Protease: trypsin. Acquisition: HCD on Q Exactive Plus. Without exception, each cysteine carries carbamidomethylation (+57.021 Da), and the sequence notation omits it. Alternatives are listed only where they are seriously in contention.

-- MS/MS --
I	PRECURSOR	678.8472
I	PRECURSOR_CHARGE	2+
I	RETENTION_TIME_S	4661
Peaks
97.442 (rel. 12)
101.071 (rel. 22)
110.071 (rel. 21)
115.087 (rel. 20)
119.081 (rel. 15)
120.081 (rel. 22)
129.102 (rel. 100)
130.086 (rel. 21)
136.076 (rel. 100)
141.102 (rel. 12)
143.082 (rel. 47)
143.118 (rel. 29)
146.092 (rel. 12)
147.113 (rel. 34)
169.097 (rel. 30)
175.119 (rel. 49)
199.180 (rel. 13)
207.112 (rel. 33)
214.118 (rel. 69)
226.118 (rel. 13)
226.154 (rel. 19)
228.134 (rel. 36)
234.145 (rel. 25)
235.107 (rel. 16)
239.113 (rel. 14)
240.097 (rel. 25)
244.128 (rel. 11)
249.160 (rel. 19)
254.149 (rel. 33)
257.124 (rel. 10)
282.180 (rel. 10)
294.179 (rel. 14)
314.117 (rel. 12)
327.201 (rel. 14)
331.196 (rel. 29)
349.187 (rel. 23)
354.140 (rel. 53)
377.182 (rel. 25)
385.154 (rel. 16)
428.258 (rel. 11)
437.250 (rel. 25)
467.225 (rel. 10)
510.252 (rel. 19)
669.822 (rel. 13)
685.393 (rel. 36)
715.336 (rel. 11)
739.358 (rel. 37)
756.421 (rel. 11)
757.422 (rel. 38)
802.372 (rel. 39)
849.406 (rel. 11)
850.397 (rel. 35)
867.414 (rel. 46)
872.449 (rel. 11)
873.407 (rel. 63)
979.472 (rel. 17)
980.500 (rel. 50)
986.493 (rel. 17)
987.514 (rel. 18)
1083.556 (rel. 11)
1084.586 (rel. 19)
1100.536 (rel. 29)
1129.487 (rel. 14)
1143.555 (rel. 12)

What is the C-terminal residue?
K, lysine.

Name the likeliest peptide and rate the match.
#1 AAAYIQTQFESK, probability 90%

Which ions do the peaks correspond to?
[(101.071, "imm. Q"), (115.087, "a2"), (120.081, "imm. F"), (129.102, "y1-H2O"), (130.086, "y1-NH3"), (136.076, "imm. Y"), (143.082, "b2"), (147.113, "y1"), (214.118, "b3"), (234.145, "y2"), (349.187, "a4"), (377.182, "b4"), (510.252, "y4"), (739.358, "y6"), (849.406, "y7-H2O"), (850.397, "y7-NH3"), (867.414, "y7"), (980.500, "y8"), (1143.555, "y9")]

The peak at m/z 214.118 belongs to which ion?
Identity of m/z 214.118: b3 - the first 3 residues (AAA), charge 1+.

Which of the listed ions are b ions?
b2, b3 and b4.